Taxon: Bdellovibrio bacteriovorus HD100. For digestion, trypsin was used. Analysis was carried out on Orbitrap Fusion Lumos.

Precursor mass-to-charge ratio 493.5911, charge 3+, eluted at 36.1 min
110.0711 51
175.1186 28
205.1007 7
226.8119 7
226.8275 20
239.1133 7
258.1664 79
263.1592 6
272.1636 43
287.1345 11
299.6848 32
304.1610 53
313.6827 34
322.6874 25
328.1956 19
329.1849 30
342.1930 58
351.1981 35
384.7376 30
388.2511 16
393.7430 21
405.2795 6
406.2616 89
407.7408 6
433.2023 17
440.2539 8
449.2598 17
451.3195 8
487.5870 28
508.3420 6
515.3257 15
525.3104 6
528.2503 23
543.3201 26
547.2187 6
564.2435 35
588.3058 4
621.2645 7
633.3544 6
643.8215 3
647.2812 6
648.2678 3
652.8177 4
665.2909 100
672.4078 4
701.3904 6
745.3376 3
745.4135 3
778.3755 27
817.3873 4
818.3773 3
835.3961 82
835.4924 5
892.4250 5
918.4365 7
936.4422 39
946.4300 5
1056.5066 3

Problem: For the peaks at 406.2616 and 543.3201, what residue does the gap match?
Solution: The residue matching the gap of 137.0585 is histidine (H), residue mass 137.0589.

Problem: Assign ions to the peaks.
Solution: 665.2909 -> y5 | 406.2616 -> b1 | 835.3961 -> y7 | 342.1930 -> b4-H2O²⁺ | 304.1610 -> y2 | 110.0711 -> immonium H | 272.1636 -> b2²⁺ | 936.4422 -> y8 | 351.1981 -> b4²⁺ | 564.2435 -> y4 | 313.6827 -> b3-H2O²⁺ | 175.1186 -> y1 | 487.5870 -> prec-H2O³⁺ | 778.3755 -> y6 | 543.3201 -> b2 | 322.6874 -> b3²⁺ | 528.2503 -> y9-H2O²⁺ | 449.2598 -> b6-H2O²⁺ | 433.2023 -> y3 | 515.3257 -> a2 | 287.1345 -> y2-NH3 | 918.4365 -> y8-H2O | 239.1133 -> internal-HT | 647.2812 -> y5-H2O | 263.1592 -> b2-H2O²⁺ | 525.3104 -> b2-H2O | 547.2187 -> y4-NH3 | 701.3904 -> b4 | 407.7408 -> b5²⁺ | 817.3873 -> y7-H2O | 588.3058 -> b8²⁺ | 818.3773 -> y7-NH3 | 643.8215 -> b9-H2O²⁺ | 648.2678 -> y5-NH3

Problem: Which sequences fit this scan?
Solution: (tmtpro)-THTGITMEER
Assignment confidence: 99%

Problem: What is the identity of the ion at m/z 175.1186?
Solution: m/z 175.1186 is labelled y1, which refers to the last residue (R), charge 1+.

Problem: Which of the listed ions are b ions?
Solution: b1, b2, b3, b4, b5 and b8.

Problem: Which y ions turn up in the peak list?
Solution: y1, y2, y3, y4, y5, y6, y7 and y8.